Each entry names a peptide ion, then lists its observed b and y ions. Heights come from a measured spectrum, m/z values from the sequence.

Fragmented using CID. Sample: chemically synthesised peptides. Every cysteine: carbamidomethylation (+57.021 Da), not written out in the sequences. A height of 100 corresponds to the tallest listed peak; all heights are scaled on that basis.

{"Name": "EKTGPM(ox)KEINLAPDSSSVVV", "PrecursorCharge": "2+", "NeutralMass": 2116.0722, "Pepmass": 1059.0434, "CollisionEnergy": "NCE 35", "ions": {"359.19": [1, "b3"], "403.26": [1, "y4"], "416.21": [1, "b4"], "513.27": [1, "b5"], "577.32": [1, "y6"], "660.30": [1, "b6"], "692.35": [1, "y7"], "729.40": [3, "y14++"], "788.40": [3, "b7"], "789.40": [76, "y8"], "802.91": [1, "y15++"], "814.40": [6, "b15++"], "851.44": [3, "y16++"], "860.44": [46, "y9"], "917.44": [7, "b8"], "930.47": [5, "y18++"], "950.97": [82, "b18++"], "973.52": [7, "y10"], "994.52": [8, "y19++"], "1000.50": [100, "b19++"], "1030.52": [25, "b9"], "1087.56": [6, "y11"], "1144.57": [8, "b10"], "1200.65": [5, "y12"], "1257.65": [34, "b11"], "1328.69": [90, "b12"], "1329.69": [34, "y13"], "1425.74": [3, "b13"], "1457.78": [1, "y14"], "1540.77": [19, "b14"], "1627.80": [1, "b15"], "1701.87": [1, "y16"], "1859.94": [1, "y18"]}}

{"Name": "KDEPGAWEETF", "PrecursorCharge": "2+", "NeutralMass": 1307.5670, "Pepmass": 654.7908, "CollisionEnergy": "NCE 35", "ions": {"244.13": [4, "b2"], "264.13": [1, "b5++"], "267.13": [21, "y2"], "373.17": [27, "b3"], "396.18": [6, "y3"], "457.21": [1, "b8++"], "470.22": [5, "b4"], "521.73": [5, "b9++"], "525.22": [26, "y4"], "527.25": [7, "b5"], "572.25": [100, "b10++"], "598.28": [69, "b6"], "711.30": [47, "y5"], "782.34": [5, "y6"], "784.36": [73, "b7"], "839.36": [3, "y7"], "913.41": [26, "b8"], "936.41": [63, "y8"], "1042.45": [40, "b9"], "1065.45": [6, "y9"], "1143.50": [26, "b10"], "1180.48": [3, "y10"]}}

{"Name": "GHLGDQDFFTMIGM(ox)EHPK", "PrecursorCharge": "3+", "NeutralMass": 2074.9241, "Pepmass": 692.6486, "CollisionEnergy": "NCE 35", "ions": {"195.09": [1, "b2"], "244.17": [6, "y2"], "308.17": [8, "b3"], "329.15": [1, "y5++"], "357.67": [2, "y6++"], "362.16": [1, "b7++"], "365.19": [2, "b4"], "381.22": [3, "y3"], "414.21": [5, "y7++"], "435.69": [2, "b8++"], "480.22": [5, "b5"], "509.22": [2, "b9++"], "510.27": [4, "y4"], "530.25": [5, "y9++"], "559.75": [5, "b10++"], "603.79": [6, "y10++"], "608.28": [5, "b6"], "625.27": [12, "b11++"], "657.30": [12, "y5"], "677.32": [10, "y11++"], "710.32": [5, "b13++"], "714.32": [37, "y6"], "723.31": [7, "b7"], "734.83": [1, "y12++"], "798.86": [3, "y13++"], "827.41": [17, "y7"], "848.36": [3, "b15++"], "856.38": [6, "y14++"], "870.37": [8, "b8"], "884.89": [70, "y15++"], "916.89": [31, "b16++"], "941.43": [100, "y16++"], "958.45": [9, "y8"], "965.42": [4, "b17++"], "1017.44": [5, "b9"], "1059.50": [8, "y9"], "1118.49": [6, "b10"], "1206.56": [4, "y10"], "1249.53": [6, "b11"], "1353.63": [1, "y11"], "1362.61": [1, "b12"], "1419.64": [1, "b13"], "1468.66": [1, "y12"], "1695.71": [1, "b15"]}}